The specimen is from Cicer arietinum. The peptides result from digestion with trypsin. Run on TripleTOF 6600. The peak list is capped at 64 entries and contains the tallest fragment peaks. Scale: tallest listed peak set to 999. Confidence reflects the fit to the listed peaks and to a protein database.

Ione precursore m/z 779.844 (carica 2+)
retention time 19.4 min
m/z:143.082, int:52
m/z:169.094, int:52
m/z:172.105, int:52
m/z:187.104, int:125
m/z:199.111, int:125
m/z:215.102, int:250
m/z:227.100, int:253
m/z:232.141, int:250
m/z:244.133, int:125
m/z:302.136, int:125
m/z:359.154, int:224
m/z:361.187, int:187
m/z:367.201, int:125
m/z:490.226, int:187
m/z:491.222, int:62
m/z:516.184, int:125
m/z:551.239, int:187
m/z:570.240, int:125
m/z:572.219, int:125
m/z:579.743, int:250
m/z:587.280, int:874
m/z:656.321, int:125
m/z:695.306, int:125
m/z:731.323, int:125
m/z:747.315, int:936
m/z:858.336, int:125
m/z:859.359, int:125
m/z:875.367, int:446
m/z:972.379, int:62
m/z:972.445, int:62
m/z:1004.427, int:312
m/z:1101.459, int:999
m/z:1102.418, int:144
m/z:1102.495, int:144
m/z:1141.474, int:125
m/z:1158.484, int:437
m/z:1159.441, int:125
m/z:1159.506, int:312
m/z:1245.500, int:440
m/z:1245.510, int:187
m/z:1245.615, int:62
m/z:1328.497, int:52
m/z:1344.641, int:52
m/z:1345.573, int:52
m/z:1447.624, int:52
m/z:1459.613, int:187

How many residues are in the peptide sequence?
Number of residues: 14.

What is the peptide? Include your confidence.
VDVSGPEQC(cam)PEEGR
Confidence: 99%

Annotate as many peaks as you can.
[(215.102, "b2"), (232.141, "y2"), (302.136, "int. DVS"), (359.154, "int. DVSG"), (361.187, "y3"), (490.226, "y4"), (551.239, "y9(2+)"), (579.743, "y10(2+)"), (587.280, "y5"), (747.315, "y6"), (858.336, "y7-17"), (875.367, "y7"), (1004.427, "y8"), (1101.459, "y9"), (1141.474, "y10-17"), (1158.484, "y10"), (1245.510, "y11"), (1459.613, "y13")]